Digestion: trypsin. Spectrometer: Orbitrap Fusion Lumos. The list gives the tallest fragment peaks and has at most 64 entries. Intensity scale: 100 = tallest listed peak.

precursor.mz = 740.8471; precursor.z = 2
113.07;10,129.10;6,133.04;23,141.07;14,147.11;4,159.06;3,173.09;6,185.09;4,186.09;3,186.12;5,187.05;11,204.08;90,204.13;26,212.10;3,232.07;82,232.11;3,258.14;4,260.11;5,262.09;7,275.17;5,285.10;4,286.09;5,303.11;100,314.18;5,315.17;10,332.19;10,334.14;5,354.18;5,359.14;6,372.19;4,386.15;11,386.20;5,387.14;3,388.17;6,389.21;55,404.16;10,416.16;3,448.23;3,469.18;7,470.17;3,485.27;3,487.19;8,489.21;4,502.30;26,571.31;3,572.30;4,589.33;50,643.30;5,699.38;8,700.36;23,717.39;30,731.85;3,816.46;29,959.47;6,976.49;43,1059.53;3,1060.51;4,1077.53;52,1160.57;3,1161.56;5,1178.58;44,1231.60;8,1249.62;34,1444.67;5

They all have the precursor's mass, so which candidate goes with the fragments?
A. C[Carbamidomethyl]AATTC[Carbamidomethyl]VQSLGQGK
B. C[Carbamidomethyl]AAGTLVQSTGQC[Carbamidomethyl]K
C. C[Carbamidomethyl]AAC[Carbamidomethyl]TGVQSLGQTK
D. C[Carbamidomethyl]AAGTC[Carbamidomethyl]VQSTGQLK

A (C[Carbamidomethyl]AATTC[Carbamidomethyl]VQSLGQGK).

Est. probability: 0.99
Labelled peaks:
y1-H2O 129.10
a1 133.04
y1 147.11
internal AT 173.09
internal GQ 186.09
y2-H2O 186.12
a2 204.08
y2 204.13
b2 232.07
internal C[Carbamidomethyl]V-CO 232.11
internal SLG 258.14
internal C[Carbamidomethyl]V 260.11
internal TC[Carbamidomethyl] 262.09
b3-H2O 285.10
b3 303.11
y3-H2O 314.18
y3-NH3 315.17
y3 332.19
y4-NH3 372.19
b4-H2O 386.15
internal QSLG 386.20
internal C[Carbamidomethyl]VQ 388.17
y4 389.21
b4 404.16
y5-NH3 485.27
b5-H2O 487.19
internal TC[Carbamidomethyl]VQ 489.21
y5 502.30
y6 589.33
y7-H2O 699.38
y7-NH3 700.36
y7 717.39
precursor-H2O^2+ 731.85
y8 816.46
y9 976.49
y10-H2O 1059.53
y10-NH3 1060.51
y10 1077.53
y11-H2O 1160.57
y11-NH3 1161.56
y11 1178.58
y12-H2O 1231.60
y12 1249.62